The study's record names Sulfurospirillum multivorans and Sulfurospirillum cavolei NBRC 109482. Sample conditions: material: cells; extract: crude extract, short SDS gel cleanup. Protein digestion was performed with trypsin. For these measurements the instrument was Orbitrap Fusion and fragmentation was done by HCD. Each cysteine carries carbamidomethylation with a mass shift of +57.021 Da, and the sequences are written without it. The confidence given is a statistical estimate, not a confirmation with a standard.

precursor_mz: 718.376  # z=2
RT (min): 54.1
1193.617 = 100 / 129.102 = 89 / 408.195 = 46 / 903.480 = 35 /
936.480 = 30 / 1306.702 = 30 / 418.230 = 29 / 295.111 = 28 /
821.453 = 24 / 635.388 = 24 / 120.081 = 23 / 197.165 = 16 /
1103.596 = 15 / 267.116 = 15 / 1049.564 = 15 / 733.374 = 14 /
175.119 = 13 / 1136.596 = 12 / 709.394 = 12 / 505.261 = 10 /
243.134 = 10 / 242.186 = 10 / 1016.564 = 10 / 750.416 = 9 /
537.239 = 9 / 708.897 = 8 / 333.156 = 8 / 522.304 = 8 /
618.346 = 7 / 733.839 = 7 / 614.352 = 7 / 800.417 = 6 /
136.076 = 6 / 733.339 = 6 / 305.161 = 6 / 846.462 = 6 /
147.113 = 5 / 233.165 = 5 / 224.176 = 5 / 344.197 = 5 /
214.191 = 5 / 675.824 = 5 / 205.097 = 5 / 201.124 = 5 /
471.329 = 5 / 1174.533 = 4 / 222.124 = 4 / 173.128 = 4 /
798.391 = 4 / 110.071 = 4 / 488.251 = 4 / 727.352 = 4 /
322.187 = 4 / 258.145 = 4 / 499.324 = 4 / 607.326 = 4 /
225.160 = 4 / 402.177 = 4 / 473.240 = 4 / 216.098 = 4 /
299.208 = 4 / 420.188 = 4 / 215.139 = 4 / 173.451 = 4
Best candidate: FGQSLGIDLSPSSK
Confidence: 99%
Modifications: none
Elemental formula: C63H102N16O22
Monoisotopic mass: 1434.7355 Da
Explained intensity: 34%
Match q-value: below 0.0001
Peak identities:
1193.617 = 100 unknown / 129.102 = 89 y1-H2O / 408.195 = 46 unknown / 903.480 = 35 y9 /
936.480 = 30 unknown / 1306.702 = 30 unknown / 418.230 = 29 y4 / 295.111 = 28 unknown /
821.453 = 24 unknown / 635.388 = 24 unknown / 120.081 = 23 immonium F / 197.165 = 16 unknown /
1103.596 = 15 y11 / 267.116 = 15 unknown / 1049.564 = 15 unknown / 733.374 = 14 y7 /
175.119 = 13 unknown / 1136.596 = 12 unknown / 709.394 = 12 unknown / 505.261 = 10 y5 /
243.134 = 10 unknown / 242.186 = 10 unknown / 1016.564 = 10 y10 / 750.416 = 9 unknown /
537.239 = 9 unknown / 708.897 = 8 unknown / 333.156 = 8 b3 / 522.304 = 8 unknown /
618.346 = 7 y6 / 733.839 = 7 unknown / 614.352 = 7 unknown / 800.417 = 6 unknown /
136.076 = 6 unknown / 733.339 = 6 unknown / 305.161 = 6 a3 / 846.462 = 6 y8 /
147.113 = 5 y1 / 233.165 = 5 unknown / 224.176 = 5 unknown / 344.197 = 5 unknown /
214.191 = 5 unknown / 675.824 = 5 unknown / 205.097 = 5 b2 / 201.124 = 5 unknown /
471.329 = 5 unknown / 1174.533 = 4 unknown / 222.124 = 4 unknown / 173.128 = 4 unknown /
798.391 = 4 unknown / 110.071 = 4 unknown / 488.251 = 4 unknown / 727.352 = 4 unknown /
322.187 = 4 unknown / 258.145 = 4 int. SLG / 499.324 = 4 unknown / 607.326 = 4 y12-H2O²⁺ /
225.160 = 4 unknown / 402.177 = 4 b4-H2O / 473.240 = 4 unknown / 216.098 = 4 unknown /
299.208 = 4 unknown / 420.188 = 4 b4 / 215.139 = 4 unknown / 173.451 = 4 unknown
Likely interfering peptide: KIGSLDADITVFR/2 at m/z 717.90, with y1 175.12, b2 242.19, b3 299.21, y2 322.19, b5 499.32, y4 522.30, b6 614.35, y5 635.39, y6 750.42, b8 800.42, y7 821.45, y8 936.48, y9 1049.56, y10 1136.60, y11 1193.62, y12 1306.70